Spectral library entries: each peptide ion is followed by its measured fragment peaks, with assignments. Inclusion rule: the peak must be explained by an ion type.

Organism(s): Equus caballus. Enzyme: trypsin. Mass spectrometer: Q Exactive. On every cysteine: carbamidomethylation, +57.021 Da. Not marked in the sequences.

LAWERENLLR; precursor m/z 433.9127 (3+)
102.056 8 imm(E)
112.088 10 imm(R-NH3)
157.134 53 a2
158.093 16 y1-NH3
159.092 54 imm(W)
175.119 82 y1
185.129 16 b2
200.140 14 internal-NL-CO
228.135 8 internal-NL
271.177 10 y2-NH3
288.203 10 y2
400.741 28 y6^2
465.263 20 y7^2
515.331 10 y4
549.790 7 y8-NH3^2
558.303 100 y8^2
593.821 84 y9^2
644.375 11 y5
783.446 13 y6-NH3
899.438 7 b7
912.493 15 y7-NH3
Certainty: very high